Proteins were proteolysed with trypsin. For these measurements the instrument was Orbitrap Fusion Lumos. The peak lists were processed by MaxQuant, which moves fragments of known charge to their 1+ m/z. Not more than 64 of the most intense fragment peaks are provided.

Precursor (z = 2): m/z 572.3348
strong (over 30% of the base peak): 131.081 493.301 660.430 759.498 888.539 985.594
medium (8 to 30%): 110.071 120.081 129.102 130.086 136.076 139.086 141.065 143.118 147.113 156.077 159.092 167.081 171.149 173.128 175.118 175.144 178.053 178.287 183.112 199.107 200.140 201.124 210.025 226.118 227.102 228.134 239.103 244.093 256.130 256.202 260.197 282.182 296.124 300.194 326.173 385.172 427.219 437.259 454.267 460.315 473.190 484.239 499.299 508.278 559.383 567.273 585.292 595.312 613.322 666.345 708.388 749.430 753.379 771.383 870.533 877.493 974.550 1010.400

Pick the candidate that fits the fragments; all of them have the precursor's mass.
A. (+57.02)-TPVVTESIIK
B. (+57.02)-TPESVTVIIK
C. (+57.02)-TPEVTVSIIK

Best fit: C

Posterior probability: 85%
Matched peaks:
147.113 → y1
260.197 → y2
460.315 → y4
559.383 → y5
660.430 → y6
759.498 → y7
888.539 → y8
985.594 → y9
493.301 → y9(2+)
256.130 → b2
385.172 → b3
484.239 → b4
585.292 → b5
771.383 → b7
129.102 → y1-18
130.086 → y1-17
870.533 → y8-18
567.273 → b5-18
666.345 → b6-18
753.379 → b7-18
131.081 → a1
228.134 → a2
173.128 → internal VT-28
183.112 → internal VT-18
199.107 → internal PE-28
201.124 → internal VT
227.102 → internal PE
282.182 → internal VTV-18
300.194 → internal VTV
326.173 → internal PEV
427.219 → internal PEVT
613.322 → internal PEVTVS